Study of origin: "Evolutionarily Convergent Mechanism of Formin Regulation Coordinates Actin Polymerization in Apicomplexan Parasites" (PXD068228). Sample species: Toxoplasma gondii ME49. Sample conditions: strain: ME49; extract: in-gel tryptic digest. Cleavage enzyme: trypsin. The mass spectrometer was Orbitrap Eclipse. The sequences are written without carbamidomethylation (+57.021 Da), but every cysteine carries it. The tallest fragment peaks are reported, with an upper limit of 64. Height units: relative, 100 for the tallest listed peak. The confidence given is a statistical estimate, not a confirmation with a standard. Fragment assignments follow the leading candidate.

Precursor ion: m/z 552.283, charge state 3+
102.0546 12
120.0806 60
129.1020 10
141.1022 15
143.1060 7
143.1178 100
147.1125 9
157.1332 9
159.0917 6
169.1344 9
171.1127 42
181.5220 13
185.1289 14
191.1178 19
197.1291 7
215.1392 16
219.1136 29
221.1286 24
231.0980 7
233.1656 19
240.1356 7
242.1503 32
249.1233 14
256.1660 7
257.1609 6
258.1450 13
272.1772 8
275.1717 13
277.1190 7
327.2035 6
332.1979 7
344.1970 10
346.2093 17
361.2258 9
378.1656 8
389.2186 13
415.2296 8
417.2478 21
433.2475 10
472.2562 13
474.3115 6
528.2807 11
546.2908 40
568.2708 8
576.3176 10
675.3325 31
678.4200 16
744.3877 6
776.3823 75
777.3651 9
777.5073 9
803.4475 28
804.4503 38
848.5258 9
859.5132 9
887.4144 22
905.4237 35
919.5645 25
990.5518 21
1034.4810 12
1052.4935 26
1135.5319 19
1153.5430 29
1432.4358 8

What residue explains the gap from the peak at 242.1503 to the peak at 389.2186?
Observed difference: 147.0683. Matching residue: phenylalanine (F). Residue mass: 147.0684.

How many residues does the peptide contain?
Its length is 15 residues.

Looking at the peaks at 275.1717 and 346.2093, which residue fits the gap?
Observed 71.0376, residue mass 71.0371, matched to alanine (A).

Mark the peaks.
147.1125  y1 +K
275.1717  y2 +Q
346.2093  y3 +A
417.2478  y4 +A
546.2908  y5 +E
675.3325  y6 +E
776.3823  y7 +T
905.4237  y8 +E
1052.4935  y9 +F
1153.5430  y10 +T
171.1127  b2 +GI
242.1503  b3 +A
389.2186  b4 +F
129.1020  y1-H2O
257.1609  y2-H2O
258.1450  y2-NH3
528.2807  y5-H2O
887.4144  y8-H2O
1034.4810  y9-H2O
1135.5319  y10-H2O
568.2708  y10-H2O++
143.1178  a2
361.2258  a4
157.1332  internal IA-CO
185.1289  internal IA
191.1178  internal AF-CO
197.1291  internal IT-H2O
215.1392  internal IT
219.1136  internal AF
221.1286  internal TF-CO
231.0980  internal ET
249.1233  internal TF
277.1190  internal FE
332.1979  internal IAF
378.1656  internal TFE
433.2475  internal AFIT
102.0546  E immonium
120.0806  F immonium

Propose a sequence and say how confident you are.
GIAFITFETEEAAQK (confidence 0.99)

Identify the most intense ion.
Identity of m/z 143.1178: a2 - the first 2 residues (GI), charge 1+, minus CO.